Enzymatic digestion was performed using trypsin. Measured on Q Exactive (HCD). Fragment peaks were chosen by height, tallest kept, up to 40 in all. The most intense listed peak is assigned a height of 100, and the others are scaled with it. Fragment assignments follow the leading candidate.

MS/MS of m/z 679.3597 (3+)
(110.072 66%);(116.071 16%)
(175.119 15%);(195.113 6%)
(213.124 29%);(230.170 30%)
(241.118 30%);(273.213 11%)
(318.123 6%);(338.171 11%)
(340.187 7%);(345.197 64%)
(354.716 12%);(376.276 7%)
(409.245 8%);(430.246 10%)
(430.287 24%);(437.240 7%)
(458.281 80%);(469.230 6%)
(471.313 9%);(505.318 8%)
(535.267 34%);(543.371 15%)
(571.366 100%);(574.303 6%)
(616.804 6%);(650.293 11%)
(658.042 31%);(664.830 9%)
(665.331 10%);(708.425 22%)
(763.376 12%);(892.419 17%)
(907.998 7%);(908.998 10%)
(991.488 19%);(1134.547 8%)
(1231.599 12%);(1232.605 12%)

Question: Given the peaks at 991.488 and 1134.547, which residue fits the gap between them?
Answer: The peaks are 143.059 apart, matching glutamate (E) with methylation with residue mass 143.058.

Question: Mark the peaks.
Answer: 175.119 -> y1; 535.267 -> y4; 650.293 -> y5; 763.376 -> y6; 892.419 -> y7; 991.488 -> y8; 1134.547 -> y9; 1231.599 -> y10; 664.830 -> y11 2+; 345.197 -> b1; 458.281 -> b2; 571.366 -> b3; 708.425 -> b4; 354.716 -> b4 2+; 318.123 -> y2-NH3; 430.287 -> a2; 543.371 -> a3; 195.113 -> internal PP; 213.124 -> internal PE[+14.0157]-CO; 241.118 -> internal PE[+14.0157]; 338.171 -> internal PPE[+14.0157]; 340.187 -> internal PE[+14.0157]V; 437.240 -> internal PPE[+14.0157]V; 469.230 -> internal PE[+14.0157]VE; 110.072 -> imm H; 230.170 -> intact tag; 665.331 -> y11 2+ isotope; 1232.605 -> y10 isotope

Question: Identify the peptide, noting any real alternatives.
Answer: [+229.1629]-DILHPPE[+14.0157]VELDVTC[+57.0215]R - 90%